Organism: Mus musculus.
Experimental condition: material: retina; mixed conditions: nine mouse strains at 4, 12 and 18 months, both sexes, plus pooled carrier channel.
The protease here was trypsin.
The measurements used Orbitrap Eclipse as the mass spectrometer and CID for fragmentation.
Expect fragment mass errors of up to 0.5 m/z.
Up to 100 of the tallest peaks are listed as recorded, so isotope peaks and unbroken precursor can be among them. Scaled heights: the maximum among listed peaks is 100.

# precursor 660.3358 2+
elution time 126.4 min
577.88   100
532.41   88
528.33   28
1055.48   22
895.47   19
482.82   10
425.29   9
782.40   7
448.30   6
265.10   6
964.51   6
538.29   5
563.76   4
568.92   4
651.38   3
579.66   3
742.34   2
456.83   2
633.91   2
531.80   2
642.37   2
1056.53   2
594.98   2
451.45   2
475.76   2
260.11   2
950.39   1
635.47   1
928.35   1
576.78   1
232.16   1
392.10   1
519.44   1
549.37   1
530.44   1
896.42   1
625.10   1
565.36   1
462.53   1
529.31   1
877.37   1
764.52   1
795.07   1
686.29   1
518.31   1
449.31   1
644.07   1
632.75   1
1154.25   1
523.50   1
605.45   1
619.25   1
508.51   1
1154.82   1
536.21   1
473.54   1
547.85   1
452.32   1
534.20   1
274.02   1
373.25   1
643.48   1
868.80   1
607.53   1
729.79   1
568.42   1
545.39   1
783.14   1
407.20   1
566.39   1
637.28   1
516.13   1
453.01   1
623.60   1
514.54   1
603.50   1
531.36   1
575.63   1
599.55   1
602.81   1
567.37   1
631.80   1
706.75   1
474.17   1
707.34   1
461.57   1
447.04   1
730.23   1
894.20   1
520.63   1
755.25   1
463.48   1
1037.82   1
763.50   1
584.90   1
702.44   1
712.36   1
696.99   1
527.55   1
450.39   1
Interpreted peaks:
- y2, 265.10
- y3, 425.29
- y4, 538.29
- precursor-H2O^2+, 651.38
- y6, 742.34
- b5, 782.40
- b6, 895.47
- b6 isotope, 896.42
- b7, 1055.48
- b7 isotope, 1056.53
Match: [+304.2071]-SGEGFLC[+57.0215]VF - secure, 99%
Modified residues: a TMTpro tag on the N-terminus and carbamidomethylation on C7
Precursor mass error: +1.4 ppm
Intensity explained: 20%
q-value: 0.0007
Organism: Mus musculus
Peptide ends: one end was not made by the enzyme